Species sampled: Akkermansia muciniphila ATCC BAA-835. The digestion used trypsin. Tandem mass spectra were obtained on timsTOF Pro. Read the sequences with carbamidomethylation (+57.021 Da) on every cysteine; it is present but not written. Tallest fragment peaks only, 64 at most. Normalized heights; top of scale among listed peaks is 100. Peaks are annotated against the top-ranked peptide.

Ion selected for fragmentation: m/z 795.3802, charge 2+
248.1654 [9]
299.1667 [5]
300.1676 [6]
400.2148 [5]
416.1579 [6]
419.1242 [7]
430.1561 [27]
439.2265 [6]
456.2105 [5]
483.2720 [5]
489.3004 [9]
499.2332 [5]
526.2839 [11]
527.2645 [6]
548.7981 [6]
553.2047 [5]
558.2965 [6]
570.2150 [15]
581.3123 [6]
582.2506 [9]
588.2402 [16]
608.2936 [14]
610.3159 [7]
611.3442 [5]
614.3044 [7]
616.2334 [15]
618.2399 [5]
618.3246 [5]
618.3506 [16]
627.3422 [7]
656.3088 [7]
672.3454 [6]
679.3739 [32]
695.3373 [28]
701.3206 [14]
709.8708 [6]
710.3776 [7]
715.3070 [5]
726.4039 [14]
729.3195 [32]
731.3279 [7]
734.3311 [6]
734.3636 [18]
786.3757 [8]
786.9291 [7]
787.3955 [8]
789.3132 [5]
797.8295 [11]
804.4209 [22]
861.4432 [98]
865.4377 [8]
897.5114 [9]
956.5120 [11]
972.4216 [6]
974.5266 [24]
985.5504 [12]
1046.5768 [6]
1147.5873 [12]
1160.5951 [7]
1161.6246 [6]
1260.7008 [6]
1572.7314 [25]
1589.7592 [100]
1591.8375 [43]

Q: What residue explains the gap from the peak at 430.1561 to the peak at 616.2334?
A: The residue matching the gap of 186.0773 is tryptophan (W), residue mass 186.0793.

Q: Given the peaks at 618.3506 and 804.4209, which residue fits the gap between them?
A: Peak-to-peak difference 186.0703; matches tryptophan (W), residue mass 186.0793.

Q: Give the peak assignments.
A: int NDW 416.1579; b(4) 430.1561; y(4) 489.3004; a(5) 588.2402; b(5) 616.2334; y(5) 618.3506; y(11)++ 695.3373; a(6) 701.3206; b(6) 729.3195; p-H2O++ 786.3757; y(6)-NH3 787.3955; y(6) 804.4209; y(7) 861.4432; y(8)-H2O 956.5120; b(8) 972.4216; y(8) 974.5266; y(9) 1160.5951; p 1589.7592

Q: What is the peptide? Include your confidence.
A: AENDWLGWEQLTK (high, 99%)

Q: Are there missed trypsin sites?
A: None.